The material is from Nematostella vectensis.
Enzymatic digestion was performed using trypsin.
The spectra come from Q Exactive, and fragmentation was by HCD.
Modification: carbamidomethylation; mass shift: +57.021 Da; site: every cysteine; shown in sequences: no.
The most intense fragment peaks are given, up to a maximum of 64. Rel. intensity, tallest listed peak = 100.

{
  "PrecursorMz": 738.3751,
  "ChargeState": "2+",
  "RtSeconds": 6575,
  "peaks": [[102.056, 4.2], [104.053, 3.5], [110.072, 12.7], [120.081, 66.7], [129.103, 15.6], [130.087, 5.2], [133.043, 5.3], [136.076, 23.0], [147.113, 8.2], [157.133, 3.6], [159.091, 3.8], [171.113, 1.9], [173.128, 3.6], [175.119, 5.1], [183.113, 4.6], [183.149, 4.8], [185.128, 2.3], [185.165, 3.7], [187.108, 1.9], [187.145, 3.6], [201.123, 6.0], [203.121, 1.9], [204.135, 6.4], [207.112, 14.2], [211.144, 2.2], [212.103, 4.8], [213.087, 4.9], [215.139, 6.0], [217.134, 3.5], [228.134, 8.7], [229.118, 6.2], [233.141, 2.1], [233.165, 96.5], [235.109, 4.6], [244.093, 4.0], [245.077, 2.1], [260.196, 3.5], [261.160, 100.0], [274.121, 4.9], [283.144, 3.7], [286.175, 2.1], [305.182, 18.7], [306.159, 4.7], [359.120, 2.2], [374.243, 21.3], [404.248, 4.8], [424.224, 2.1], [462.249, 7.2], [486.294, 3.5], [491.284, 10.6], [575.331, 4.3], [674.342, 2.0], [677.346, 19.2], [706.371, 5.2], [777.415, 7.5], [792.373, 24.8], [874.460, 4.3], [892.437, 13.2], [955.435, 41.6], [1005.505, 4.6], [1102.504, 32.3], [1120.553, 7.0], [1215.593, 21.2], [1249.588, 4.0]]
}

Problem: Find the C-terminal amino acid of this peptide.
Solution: Lysine, written K.

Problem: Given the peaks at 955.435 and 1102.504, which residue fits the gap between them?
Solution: A difference of 147.069 is observed; it matches phenylalanine (F), residue mass 147.068.

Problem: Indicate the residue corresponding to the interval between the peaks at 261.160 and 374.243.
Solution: A difference of 113.083 is observed; it matches leucine or isoleucine (L/I), residue mass 113.084.

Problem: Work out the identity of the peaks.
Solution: y(1) (147.11) | y(2) (204.14) | y(3) (305.18) | y(4) (404.25) | y(5) (491.28) | y(7) (677.35) | y(8) (792.37) | y(9) (955.44) | y(10) (1102.50) | y(11) (1215.59) | b(2) (261.16) | b(3) (374.24) | y(1)-H2O (129.10) | y(1)-NH3 (130.09) | y(2)-NH3 (187.11) | a(2) (233.17) | VT-CO internal (173.13) | VT-H2O internal (183.11) | VT internal (201.12) | LFY internal (424.22) | immonium E (102.06) | immonium F (120.08) | immonium Y (136.08)

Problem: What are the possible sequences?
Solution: LFLFYDGESVTGK
Estimated confidence: very high